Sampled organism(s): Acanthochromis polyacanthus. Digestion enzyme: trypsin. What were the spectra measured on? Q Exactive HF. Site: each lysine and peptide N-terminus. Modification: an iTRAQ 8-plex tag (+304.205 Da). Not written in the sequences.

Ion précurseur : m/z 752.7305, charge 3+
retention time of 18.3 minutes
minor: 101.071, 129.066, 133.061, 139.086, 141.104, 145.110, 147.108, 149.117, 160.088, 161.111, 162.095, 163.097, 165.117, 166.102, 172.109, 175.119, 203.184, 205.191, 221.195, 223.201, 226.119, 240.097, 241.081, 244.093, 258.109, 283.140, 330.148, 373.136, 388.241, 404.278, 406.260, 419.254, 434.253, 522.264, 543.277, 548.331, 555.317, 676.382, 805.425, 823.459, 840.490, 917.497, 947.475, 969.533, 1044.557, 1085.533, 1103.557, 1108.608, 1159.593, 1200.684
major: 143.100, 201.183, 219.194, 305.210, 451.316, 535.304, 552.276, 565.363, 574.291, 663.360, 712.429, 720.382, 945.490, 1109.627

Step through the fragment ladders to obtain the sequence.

From precursor m/z 752.7305 and charge 3+, the neutral mass comes to 2255.170 Da.

y series, reading in from the C-terminus, initial value water plus a proton (19.018):
y1 451.316: +432.298 = K(+304.21)
y2 565.363: +114.047 = N
y3 712.429: +147.066 = F
y4 840.490: +128.061 = Q
y5 969.533: +129.043 = E
Subtract the last y ion from the whole peptide (MH+): 1286.64 = unidentified residues

Take a proton (1.007) as the start and read the b series from the N-terminus:
b1 406.260: +405.253 = T with the terminal +304.21
b2 535.304: +129.044 = E
b3 663.360: +128.056 = Q
b4 720.382: +57.022 = G
b6 945.490: +225.108 = maybe P + Q; order not shown
b7 1044.557: +99.067 = V
b8 1159.593: +115.036 = D

Between the cleavages of b 1159.593 and y 969.533, by the precursor mass: 128.06 = Q

Putting the steps together: TEQG[225.108]VDQEQFNK. This is not a full sequence.

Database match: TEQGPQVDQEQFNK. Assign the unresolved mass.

225.108: PQ, 225.111 by calculation
The whole peptide comes to 2255.164 Da, against 2255.170 measured.

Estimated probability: 0.99
Annotation: imm Q at 101.07, int. QGP at 283.14, cleaved tag at 305.21, int. DQE at 373.14, b1 at 406.26, y1 at 451.32, b2 at 535.30, y2-17 at 548.33, y2 at 565.36, b3 at 663.36, y3 at 712.43, b4 at 720.38, y4-17 at 823.46, y4 at 840.49, a6 at 917.50, b6 at 945.49, y5 at 969.53, b7 at 1044.56, b8 at 1159.59